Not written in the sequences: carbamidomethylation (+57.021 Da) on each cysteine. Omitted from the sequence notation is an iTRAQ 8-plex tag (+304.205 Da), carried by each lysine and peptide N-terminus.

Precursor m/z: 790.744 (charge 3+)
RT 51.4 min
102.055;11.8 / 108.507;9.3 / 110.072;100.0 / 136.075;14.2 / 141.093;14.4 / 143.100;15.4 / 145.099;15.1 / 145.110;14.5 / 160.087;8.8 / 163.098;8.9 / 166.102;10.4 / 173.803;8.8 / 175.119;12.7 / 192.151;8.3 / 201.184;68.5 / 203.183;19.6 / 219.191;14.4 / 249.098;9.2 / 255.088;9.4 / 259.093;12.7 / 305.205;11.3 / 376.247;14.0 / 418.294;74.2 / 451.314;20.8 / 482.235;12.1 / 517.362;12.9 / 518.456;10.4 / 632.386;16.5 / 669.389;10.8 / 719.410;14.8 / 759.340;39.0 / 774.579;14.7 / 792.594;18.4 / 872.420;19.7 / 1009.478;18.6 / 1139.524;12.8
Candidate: IVDSLESAIEHINYYGSR (99%)
Molecular formula: C98[13C]7H164N27[15N]O34 | Calculated mass: 2369.2170 Da | Protein match: Gamma-glutamyl phosphate reductase (proA, B0JWW5) | Residues: 321-338 | Measured neutral mass: 2369.210 Da
Fragment annotation:
102.055 → imm E
110.072 → imm H
136.075 → imm Y
160.087 → y3^2
175.119 → y1
418.294 → b1
482.235 → y4
517.362 → b2
632.386 → b3
719.410 → b4
759.340 → y6
872.420 → y7
1009.478 → y8

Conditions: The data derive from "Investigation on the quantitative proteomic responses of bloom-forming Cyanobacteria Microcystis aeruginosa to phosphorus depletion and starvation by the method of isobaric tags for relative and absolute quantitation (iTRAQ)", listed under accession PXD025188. The sample under study is from Microcystis aeruginosa. Conditions of this sample: strain: FACHB-905; material: cells; medium: BG-11 with varied phosphorus; time: 7 days; mixed conditions: phosphorus 5.4 mg/L (2 replicates), 0.054 mg/L (3 replicates), 0 mg/L (3 replicates); fraction: SCX fraction 10. enzyme=trypsin. MS/MS on Q Exactive HF, fragmentation by HCD.